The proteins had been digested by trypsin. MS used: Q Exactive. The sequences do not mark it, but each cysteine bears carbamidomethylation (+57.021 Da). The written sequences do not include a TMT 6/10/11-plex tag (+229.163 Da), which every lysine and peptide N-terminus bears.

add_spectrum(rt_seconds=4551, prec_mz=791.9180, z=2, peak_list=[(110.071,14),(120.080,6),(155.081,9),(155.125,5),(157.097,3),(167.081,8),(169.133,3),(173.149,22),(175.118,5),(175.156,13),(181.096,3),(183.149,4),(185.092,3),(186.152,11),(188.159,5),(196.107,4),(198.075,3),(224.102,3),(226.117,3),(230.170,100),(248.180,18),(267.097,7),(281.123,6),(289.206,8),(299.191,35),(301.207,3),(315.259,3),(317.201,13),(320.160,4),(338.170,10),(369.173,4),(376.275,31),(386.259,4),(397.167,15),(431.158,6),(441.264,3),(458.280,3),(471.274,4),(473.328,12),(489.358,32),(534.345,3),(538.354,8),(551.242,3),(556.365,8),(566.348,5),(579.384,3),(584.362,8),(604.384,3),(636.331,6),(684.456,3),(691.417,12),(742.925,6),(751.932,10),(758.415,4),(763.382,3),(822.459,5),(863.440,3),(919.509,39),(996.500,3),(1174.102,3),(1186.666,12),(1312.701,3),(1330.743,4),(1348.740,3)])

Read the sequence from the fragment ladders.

The precursor's neutral mass is 1581.821 Da, given m/z 791.9180 and charge 2+.

y ladder, read from the C-terminal end, beginning with water plus a proton (19.018):
y1 376.275: +357.257 = K(+229.16)
y2 489.358: +113.083 = L/I
y3 604.384: +115.026 = D
y4 691.417: +87.033 = S
y5 822.459: +131.042 = M
y6 919.509: +97.050 = P
y(n) 1186.666: +267.157 = an open gap
Last y ion to whole peptide (MH+): 396.16 = S(+79.97) with the terminal +229.16

b-ion ladder, read starting at the N-terminus, from a single proton (1.007):
b1 397.167: +396.160 = S(+79.97) with the terminal +229.16
b3 551.242: +154.075 = perhaps G + P (order unknown)

The complement of y 919.509 lies 113.09 from b 551.242: L/I

Result: S(ph)<gap 154.075>LPMSDLK, incomplete where a mass is shown. Mass does not tell L from I, so L stands for either.

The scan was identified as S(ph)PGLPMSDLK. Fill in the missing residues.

- PG: calculated 154.074, observed 154.075
The peptide's calculated mass is 1581.824 Da.

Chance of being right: 0.99
Peak assignments: tag ion (230.170), y6+ (919.509), y2+ (489.358), y1+ (376.275), b1+ (397.167), y9+ (1186.666), y4+ (691.417), parent-H3PO4++ (742.925), internal-PMSD (431.158), y5+ (822.459), b4-H3PO4+ (566.348), a1+ (369.173), y3+ (604.384), b3+ (551.242), b8-H3PO4+ (996.500)